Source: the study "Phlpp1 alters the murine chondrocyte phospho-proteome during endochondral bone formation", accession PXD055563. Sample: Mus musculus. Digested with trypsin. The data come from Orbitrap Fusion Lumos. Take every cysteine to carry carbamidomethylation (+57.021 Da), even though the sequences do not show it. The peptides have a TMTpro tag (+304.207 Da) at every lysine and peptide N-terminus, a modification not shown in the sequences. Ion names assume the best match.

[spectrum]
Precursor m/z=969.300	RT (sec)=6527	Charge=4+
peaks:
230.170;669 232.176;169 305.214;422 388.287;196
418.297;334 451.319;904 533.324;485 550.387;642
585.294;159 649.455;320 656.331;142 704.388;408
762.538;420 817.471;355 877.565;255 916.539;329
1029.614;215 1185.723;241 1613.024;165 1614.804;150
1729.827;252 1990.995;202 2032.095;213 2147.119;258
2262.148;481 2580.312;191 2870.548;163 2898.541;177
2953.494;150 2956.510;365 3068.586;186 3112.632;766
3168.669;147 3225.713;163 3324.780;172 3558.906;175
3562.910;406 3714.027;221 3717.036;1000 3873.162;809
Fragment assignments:
y1 +K 451.319
y2 +V 550.387
y3 +V 649.455
y4 +L 762.538
y5 +D 877.565
y9 1613.024
b1 +I 418.297
b2 +D 533.324
b4 +GN 704.388
b5 +L 817.471
b6 +V 916.539
b7 +I 1029.614
b8 +R 1185.723
b16 2032.095
b17 +D 2147.119
b18 +D 2262.148
b21 +KGF 2898.541
b23 +VD 3112.632
b24 +L 3225.713
b25 +V 3324.780
a21 2870.548
cleaved tag 305.214
Match: IDGNLVIRPYTPVSSDDDKGFVDLVVK
Est. probability: 0.99
Could also be: none
Modifications: only the fixed ones | Calculated monoisotopic mass: 3873.1709 Da | Explained intensity: 59% | Bond coverage: 16 of 26 | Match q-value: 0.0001 | Protein match: NADH-cytochrome b5 reductase 3 (Cyb5r3, Q9DCN2) | Residues: 85-111 | Taxon: Mus musculus | Neutral mass: 3873.171 Da